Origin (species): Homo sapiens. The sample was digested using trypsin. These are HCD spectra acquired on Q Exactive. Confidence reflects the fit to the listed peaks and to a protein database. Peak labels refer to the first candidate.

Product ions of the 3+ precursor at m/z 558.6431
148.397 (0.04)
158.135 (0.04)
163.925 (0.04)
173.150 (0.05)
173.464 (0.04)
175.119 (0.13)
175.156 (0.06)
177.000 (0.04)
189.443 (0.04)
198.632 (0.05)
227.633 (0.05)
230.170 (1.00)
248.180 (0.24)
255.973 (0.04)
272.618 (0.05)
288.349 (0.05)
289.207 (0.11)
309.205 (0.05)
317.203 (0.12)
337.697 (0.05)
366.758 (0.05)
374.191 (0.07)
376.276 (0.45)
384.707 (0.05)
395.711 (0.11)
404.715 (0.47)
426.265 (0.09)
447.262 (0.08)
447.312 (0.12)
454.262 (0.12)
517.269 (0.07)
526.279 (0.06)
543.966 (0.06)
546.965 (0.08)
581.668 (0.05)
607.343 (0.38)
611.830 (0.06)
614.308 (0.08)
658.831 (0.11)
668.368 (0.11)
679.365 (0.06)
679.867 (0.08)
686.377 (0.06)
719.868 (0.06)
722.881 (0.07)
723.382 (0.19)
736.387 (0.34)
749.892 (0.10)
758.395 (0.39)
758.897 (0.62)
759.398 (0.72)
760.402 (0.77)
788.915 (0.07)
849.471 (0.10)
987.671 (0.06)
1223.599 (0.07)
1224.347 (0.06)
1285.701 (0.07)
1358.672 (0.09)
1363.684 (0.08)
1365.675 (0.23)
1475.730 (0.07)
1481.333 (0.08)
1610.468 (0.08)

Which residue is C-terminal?
K = lysine.

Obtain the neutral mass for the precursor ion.
Multiplying (m/z − 1.00728) by 3 gives a neutral mass of 1672.907 Da.

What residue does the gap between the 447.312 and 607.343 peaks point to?
Taking the difference yields 160.031, in agreement with cysteine (C) with carbamidomethylation, residue mass 160.031.

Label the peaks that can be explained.
227.63 (b2++), 230.17 (intact tag), 289.21 (a1), 317.20 (b1), 376.28 (y1), 404.72 (b5-NH3++), 426.27 (a2), 447.31 (y2), 454.26 (b2), 607.34 (y3), 614.31 (b8++), 679.37 (y9++), 679.87 (y9++ iso1), 736.39 (y4), 849.47 (y5)

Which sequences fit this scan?
(tmt)-SHTNRLEC(cam)AK(tmt), very high

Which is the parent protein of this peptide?
Extracellular matrix protein 1 (ECM1, Q16610), residues 225 to 234.

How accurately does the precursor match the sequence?
The theoretical m/z is 558.6434, which gives an error of -0.6 ppm.

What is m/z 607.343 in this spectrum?
m/z 607.343 represents y3, namely the last 3 residues (CAK), charge 1+.

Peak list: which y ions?
y1, y2, y3, y4, y5 and y9.